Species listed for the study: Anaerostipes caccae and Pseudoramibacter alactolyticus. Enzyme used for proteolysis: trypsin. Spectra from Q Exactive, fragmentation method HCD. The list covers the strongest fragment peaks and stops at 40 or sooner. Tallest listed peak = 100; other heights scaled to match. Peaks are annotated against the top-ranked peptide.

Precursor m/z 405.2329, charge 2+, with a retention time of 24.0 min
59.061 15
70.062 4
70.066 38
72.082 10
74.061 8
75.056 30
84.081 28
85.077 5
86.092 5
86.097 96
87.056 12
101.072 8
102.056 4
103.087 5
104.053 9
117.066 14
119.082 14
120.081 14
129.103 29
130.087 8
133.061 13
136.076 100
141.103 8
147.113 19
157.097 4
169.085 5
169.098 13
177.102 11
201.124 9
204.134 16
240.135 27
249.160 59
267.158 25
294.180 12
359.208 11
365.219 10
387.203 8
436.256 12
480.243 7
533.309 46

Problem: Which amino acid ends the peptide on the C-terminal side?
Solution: Residue: lysine (K).

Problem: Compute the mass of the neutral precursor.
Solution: It is 808.451 Da, since (m/z − 1.00728) × 2 gives that value.

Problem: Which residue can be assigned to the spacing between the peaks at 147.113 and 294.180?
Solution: Delta = 147.067; match: phenylalanine (F) (residue mass 147.068).

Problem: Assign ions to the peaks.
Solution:
  147.11 y1 +K
  294.18 y2 +F
  365.22 y3 +A
  436.26 y4 +A
  533.31 y5 +P
  267.16 y5 2+
  129.10 y1-H2O
  130.09 y1-NH3
  249.16 a2
  141.10 internal PA-CO
  169.10 internal PA
  240.14 internal PAA
  387.20 internal PAAF
  70.07 immonium P
  84.08 immonium K-NH3
  86.10 immonium L/I
  120.08 immonium F
  136.08 immonium Y

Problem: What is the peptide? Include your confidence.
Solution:
* YLPAAFK [secure, 99%]